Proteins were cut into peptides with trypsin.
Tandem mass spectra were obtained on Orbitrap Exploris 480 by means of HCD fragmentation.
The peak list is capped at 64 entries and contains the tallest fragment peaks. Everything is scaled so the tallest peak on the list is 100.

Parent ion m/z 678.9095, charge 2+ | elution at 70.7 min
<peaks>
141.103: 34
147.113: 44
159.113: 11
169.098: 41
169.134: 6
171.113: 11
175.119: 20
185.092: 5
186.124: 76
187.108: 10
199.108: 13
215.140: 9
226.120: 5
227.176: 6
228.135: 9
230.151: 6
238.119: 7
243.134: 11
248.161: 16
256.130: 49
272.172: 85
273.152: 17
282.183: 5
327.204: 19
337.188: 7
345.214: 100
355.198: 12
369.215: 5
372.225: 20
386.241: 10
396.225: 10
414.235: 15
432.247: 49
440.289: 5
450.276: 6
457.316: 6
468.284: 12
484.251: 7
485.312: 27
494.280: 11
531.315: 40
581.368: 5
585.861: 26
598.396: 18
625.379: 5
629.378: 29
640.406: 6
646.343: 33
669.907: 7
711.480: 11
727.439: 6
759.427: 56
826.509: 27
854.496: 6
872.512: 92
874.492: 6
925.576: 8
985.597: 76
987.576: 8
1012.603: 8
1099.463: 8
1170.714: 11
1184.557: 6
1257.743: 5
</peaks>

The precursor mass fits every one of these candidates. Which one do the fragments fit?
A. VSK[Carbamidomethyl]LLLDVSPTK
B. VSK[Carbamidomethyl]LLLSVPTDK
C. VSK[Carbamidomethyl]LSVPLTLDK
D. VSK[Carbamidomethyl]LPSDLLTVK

Candidate A, VSK[Carbamidomethyl]LLLDVSPTK.

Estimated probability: 0.90
What each peak is: 147.113 y_1; 248.161 y_2; 345.214 y_3; 432.247 y_4; 531.315 y_5; 646.343 y_6; 759.427 y_7; 872.512 y_8; 985.597 y_9; 1170.714 y_10; 585.861 y_10(2+); 1257.743 y_11; 629.378 y_11(2+); 187.108 b_2; 372.225 b_3; 485.312 b_4; 598.396 b_5; 711.480 b_6; 826.509 b_7; 925.576 b_8; 1012.603 b_9; 230.151 y_2-18; 327.204 y_3-18; 414.235 y_4-18; 854.496 y_8-18; 169.098 b_2-18; 355.198 b_3-17; 468.284 b_4-17; 581.368 b_5-17; 159.113 a_2; 457.316 a_4; 669.907 precursor-18(2+); 171.113 internal PT-28; 185.092 internal SP; 199.108 internal PT; 227.176 internal LL; 386.241 internal SK[Carbamidomethyl]L